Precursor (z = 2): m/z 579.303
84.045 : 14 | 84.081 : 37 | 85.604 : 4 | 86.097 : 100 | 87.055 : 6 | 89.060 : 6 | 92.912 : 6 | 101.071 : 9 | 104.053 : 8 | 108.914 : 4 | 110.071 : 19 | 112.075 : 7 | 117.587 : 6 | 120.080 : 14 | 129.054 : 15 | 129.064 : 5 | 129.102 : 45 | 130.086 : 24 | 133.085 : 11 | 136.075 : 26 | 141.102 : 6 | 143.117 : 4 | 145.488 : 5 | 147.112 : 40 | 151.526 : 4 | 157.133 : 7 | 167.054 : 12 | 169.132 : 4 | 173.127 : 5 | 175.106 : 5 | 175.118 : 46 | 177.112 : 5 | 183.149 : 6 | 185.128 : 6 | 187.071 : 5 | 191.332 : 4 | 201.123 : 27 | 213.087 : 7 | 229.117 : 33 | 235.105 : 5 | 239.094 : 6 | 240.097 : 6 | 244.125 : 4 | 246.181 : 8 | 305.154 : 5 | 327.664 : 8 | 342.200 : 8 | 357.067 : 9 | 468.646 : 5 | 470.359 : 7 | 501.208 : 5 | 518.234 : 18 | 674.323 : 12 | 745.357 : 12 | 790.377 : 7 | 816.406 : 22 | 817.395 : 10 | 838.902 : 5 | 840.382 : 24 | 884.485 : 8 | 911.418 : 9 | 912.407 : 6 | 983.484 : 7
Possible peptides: {"DLIAAGVPMDR": "98%"}
Modified residues: none
Theoretical neutral mass: 1156.5910 Da
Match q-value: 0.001
From protein: HD domain-containing protein (NITMOv2_0797, A0A0K2G9F1)
Taxon: Nitrospira moscoviensis
Peak assignments: Imm-L/I = 86.097; y1 = 175.118; b2 = 229.117; a2 = 201.123; y8 = 816.406; y4 = 518.234; y6 = 674.323; y7 = 745.357; Imm-M = 104.053; b3 = 342.200; b10 = 983.484; y4-17 = 501.208

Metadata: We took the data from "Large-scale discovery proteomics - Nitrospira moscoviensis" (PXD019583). Biological source: Nitrospira moscoviensis. Sample conditions: run type: fraction series; strain: M-1; genome: NZ_CP011801.1; material: cells; medium: NOB mineral salts medium with nitrite; setting: membrane bioreactor, steady state; extract: soluble protein fraction, high pH reversed-phase fractionated; fraction: high pH fraction 3. The proteins underwent trypsin digestion. Instrument for these spectra: Q Exactive.